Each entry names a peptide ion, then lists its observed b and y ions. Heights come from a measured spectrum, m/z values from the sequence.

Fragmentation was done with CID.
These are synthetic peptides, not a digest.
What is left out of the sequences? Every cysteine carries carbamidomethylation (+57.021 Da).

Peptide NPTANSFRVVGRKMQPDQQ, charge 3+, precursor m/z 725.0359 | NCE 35
212.103: 10 = b2
275.135: 39 = y2
313.151: 15 = b3
384.188: 8 = b4
390.162: 9 = y3
444.720: 6 = b8²⁺
487.215: 174 = y4
494.254: 20 = b9²⁺
498.231: 7 = b5
543.788: 16 = b10²⁺
544.269: 16 = y9²⁺
572.299: 7 = b11²⁺
593.803: 17 = y10²⁺
615.273: 24 = y5
643.338: 88 = y11²⁺
714.397: 94 = b13²⁺
732.331: 9 = b7
746.314: 4 = y6
779.917: 109 = b14²⁺
794.922: 63 = y13²⁺
838.438: 47 = y14²⁺
843.946: 593 = b15²⁺
874.409: 200 = y7
888.432: 28 = b8
892.473: 55 = b16²⁺
895.460: 183 = y15²⁺
930.979: 430 = y16²⁺
949.986: 1000 = b17²⁺
981.502: 235 = y17²⁺
987.501: 37 = b9
1014.016: 447 = b18²⁺
1030.029: 38 = y18²⁺
1030.510: 38 = y8
1086.569: 8 = b10
1087.531: 22 = y9
1143.591: 1 = b11
1186.600: 4 = y10
1285.668: 1 = y11
1299.692: 1 = b12
1441.769: 1 = y12

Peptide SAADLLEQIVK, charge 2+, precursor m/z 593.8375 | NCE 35
230.114: 63 = b3
246.181: 159 = y2
345.140: 140 = b4
359.265: 150 = y3
421.771: 39 = y7²⁺
458.225: 431 = b5
479.284: 8 = y8²⁺
487.324: 373 = y4
514.803: 347 = y9²⁺
550.322: 24 = y10²⁺
571.309: 508 = b6
616.366: 981 = y5
700.351: 220 = b7
729.451: 1000 = y6
828.410: 121 = b8
842.535: 318 = y7
941.494: 337 = b9
957.562: 323 = y8
1028.599: 354 = y9
1040.562: 803 = b10
1099.636: 1 = y10

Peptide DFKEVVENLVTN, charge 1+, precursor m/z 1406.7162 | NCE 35
391.198: 2 = b3
446.261: 1 = y4
520.240: 45 = b4
560.304: 6 = y5
619.309: 135 = b5
689.346: 10 = y6
718.377: 237 = b6
788.415: 21 = y7
847.420: 214 = b7
887.483: 17 = y8
961.463: 123 = b8
1016.526: 15 = y9
1074.547: 562 = b9
1144.621: 69 = y10
1173.615: 1000 = b10
1274.663: 770 = b11
1291.689: 304 = y11

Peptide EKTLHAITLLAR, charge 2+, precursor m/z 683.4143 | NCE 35
246.156: 53 = y2
258.145: 83 = b2
343.732: 8 = y6²⁺
359.193: 111 = b3
359.240: 111 = y3
379.250: 12 = y7²⁺
397.232: 8 = b7²⁺
447.756: 171 = b8²⁺
447.780: 171 = y8²⁺
472.277: 183 = b4
472.324: 183 = y4
504.298: 68 = b9²⁺
504.322: 68 = y9²⁺
554.846: 521 = y10²⁺
560.840: 68 = b10²⁺
573.372: 397 = y5
596.358: 61 = b11²⁺
609.336: 284 = b5
686.456: 67 = y6
757.493: 876 = y7
793.457: 104 = b7
894.504: 1000 = b8
894.552: 1000 = y8
1007.588: 344 = b9
1007.636: 344 = y9
1108.684: 275 = y10
1120.672: 67 = b10
1191.710: 85 = b11
1236.779: 4 = y11

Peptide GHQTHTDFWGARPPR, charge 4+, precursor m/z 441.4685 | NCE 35
175.119: 25 = y1
185.116: 20 = y3²⁺
195.088: 553 = b2
199.459: 8 = y5³⁺
218.466: 7 = y6³⁺
221.438: 7 = b6³⁺
259.781: 11 = b7³⁺
263.166: 14 = y4²⁺
272.172: 56 = y2
280.493: 13 = y7³⁺
281.130: 94 = b5²⁺
298.685: 26 = y5²⁺
308.803: 48 = b8³⁺
323.146: 83 = b3
327.196: 116 = y6²⁺
329.515: 15 = y8³⁺
331.654: 132 = b6²⁺
369.224: 120 = y3
370.830: 14 = b9³⁺
389.167: 161 = b7²⁺
389.837: 96 = b10³⁺
401.540: 104 = y10³⁺
413.516: 60 = b11³⁺
420.235: 220 = y7²⁺
424.194: 334 = b4
447.227: 75 = y11³⁺
462.702: 28 = b8²⁺
465.550: 35 = b12³⁺
480.909: 226 = y12³⁺
493.770: 834 = y8²⁺
497.901: 43 = b13³⁺
523.595: 423 = y13³⁺
525.326: 22 = y4
530.252: 80 = b14³⁺
551.283: 636 = y9²⁺
561.253: 82 = b5
569.282: 197 = y14³⁺
584.252: 45 = b10²⁺
601.807: 1000 = y10²⁺
653.384: 7 = y6
662.300: 51 = b6
670.336: 65 = y11²⁺
720.860: 14 = y12²⁺
746.347: 1 = b13²⁺
777.327: 33 = b7
853.419: 1 = y14²⁺
924.396: 3 = b8
986.532: 2 = y8

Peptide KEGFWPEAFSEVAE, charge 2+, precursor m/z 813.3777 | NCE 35
258.145: 19 = b2
315.166: 8 = b3
318.166: 38 = y3
447.209: 16 = y4
462.235: 205 = b4
473.227: 3 = b8²⁺
534.241: 107 = y5
546.761: 6 = b9²⁺
590.277: 9 = b10²⁺
648.314: 1000 = b5
654.798: 159 = b11²⁺
681.309: 130 = y6
704.333: 355 = b12²⁺
739.851: 536 = b13²⁺
745.367: 27 = b6
752.346: 47 = y7
874.409: 102 = b7
881.389: 20 = y8
945.446: 193 = b8
978.441: 780 = y9
1092.515: 263 = b9
1164.521: 131 = y10
1179.547: 64 = b10
1308.589: 190 = b11
1311.589: 7 = y11
1368.611: 14 = y12
1407.658: 323 = b12
1478.695: 26 = b13
1497.653: 1 = y13

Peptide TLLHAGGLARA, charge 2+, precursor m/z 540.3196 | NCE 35
215.139: 137 = b2
244.153: 10 = y5²⁺
246.156: 26 = y2
297.174: 17 = b6²⁺
308.182: 9 = y7²⁺
317.193: 40 = y3
325.685: 11 = b7²⁺
328.223: 34 = b3
376.712: 1000 = y8²⁺
382.227: 20 = b8²⁺
417.745: 37 = b9²⁺
430.277: 28 = y4
433.254: 676 = y9²⁺
465.282: 290 = b4
487.299: 298 = y5
489.796: 131 = y10²⁺
495.796: 887 = b10²⁺
536.319: 4 = b5
544.320: 124 = y6
593.341: 49 = b6
615.357: 803 = y7
650.362: 21 = b7
752.416: 418 = y8
763.446: 51 = b8
834.483: 20 = b9
865.500: 157 = y9
990.584: 15 = b10

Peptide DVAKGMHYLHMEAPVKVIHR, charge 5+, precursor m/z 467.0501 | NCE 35
142.425: 29 = y3³⁺
156.593: 14 = y2²⁺
175.119: 159 = y1
175.448: 159 = y4³⁺
213.135: 100 = y3²⁺
215.103: 198 = b2
218.147: 5 = y5³⁺
236.132: 3 = b5²⁺
247.123: 5 = b7³⁺
251.169: 40 = y6³⁺
262.669: 344 = y4²⁺
283.520: 61 = y7³⁺
286.140: 34 = b3
301.478: 37 = b8³⁺
301.652: 37 = b6²⁺
307.199: 29 = y8³⁺
312.178: 287 = y2
326.716: 88 = y5²⁺
339.173: 26 = b9³⁺
350.214: 45 = y9³⁺
370.181: 112 = b7²⁺
384.859: 122 = b10³⁺
393.894: 429 = y10³⁺
414.235: 59 = b4
425.262: 1000 = y3
428.539: 78 = b11³⁺
439.580: 319 = y11³⁺
451.713: 218 = b8²⁺
460.295: 291 = y8²⁺
471.553: 81 = b12³⁺
477.275: 114 = y12³⁺
495.232: 293 = b13³⁺
508.255: 76 = b9²⁺
524.330: 560 = y4
524.817: 560 = y9²⁺
527.583: 224 = b14³⁺
531.629: 263 = y13³⁺
560.606: 92 = b15³⁺
576.785: 727 = b10²⁺
577.315: 727 = y14³⁺
590.337: 365 = y10²⁺
602.297: 109 = b6
603.304: 99 = b16³⁺
620.996: 50 = y15³⁺
636.327: 89 = b17³⁺
640.003: 364 = y16³⁺
642.305: 75 = b11²⁺
652.425: 109 = y5
658.866: 97 = y11²⁺
682.701: 20 = y17³⁺
706.826: 102 = b12²⁺
715.408: 46 = y12²⁺
719.708: 48 = b19³⁺
739.356: 54 = b7
739.403: 54 = y19³⁺
742.345: 390 = b13²⁺
751.494: 18 = y6
790.871: 36 = b14²⁺
796.940: 20 = y13²⁺
840.405: 458 = b15²⁺
848.547: 32 = y7
865.470: 5 = y14²⁺
902.419: 4 = b8
904.453: 9 = b16²⁺
919.584: 4 = y8
959.501: 1 = y16²⁺
1015.503: 27 = b9
1048.626: 1 = y9
1059.067: 1 = y18²⁺
1108.601: 1 = y19²⁺
1152.562: 6 = b10
1179.667: 1 = y10
1283.602: 1 = b11
1412.645: 1 = b12
1483.682: 1 = b13

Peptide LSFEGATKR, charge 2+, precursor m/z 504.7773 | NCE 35
175.119: 294 = y1
201.123: 87 = b2
238.153: 2 = y4²⁺
266.664: 46 = y5²⁺
303.214: 40 = y2
331.185: 75 = y6²⁺
348.192: 44 = b3
404.719: 1000 = y7²⁺
448.235: 625 = y8²⁺
475.299: 108 = y4
477.234: 240 = b4
532.320: 832 = y5
534.256: 12 = b5
605.293: 43 = b6
661.363: 341 = y6
706.341: 5 = b7
808.431: 277 = y7
834.436: 128 = b8
895.463: 80 = y8

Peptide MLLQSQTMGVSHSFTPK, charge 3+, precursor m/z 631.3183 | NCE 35
244.166: 32 = y2
245.132: 109 = b2
290.160: 5 = y5²⁺
345.213: 17 = y3
358.216: 89 = b3
358.690: 89 = y6²⁺
402.206: 27 = y7²⁺
451.740: 16 = y8²⁺
480.251: 34 = y9²⁺
486.274: 53 = b4
492.282: 13 = y4
545.771: 56 = y10²⁺
573.307: 30 = b5
579.314: 53 = y5
596.295: 66 = y11²⁺
657.321: 23 = b12²⁺
700.837: 64 = b13²⁺
701.365: 26 = b6
703.840: 160 = y13²⁺
716.373: 52 = y6
767.870: 301 = y14²⁺
774.371: 29 = b14²⁺
802.413: 52 = b7
803.405: 172 = y7
824.412: 1000 = y15²⁺
824.895: 1000 = b15²⁺
873.421: 21 = b16²⁺
902.473: 24 = y8
933.453: 18 = b8
959.495: 72 = y9
990.475: 21 = b9
1089.543: 12 = b10
1090.535: 22 = y10
1176.575: 11 = b11
1191.583: 4 = y11
1319.641: 1 = y12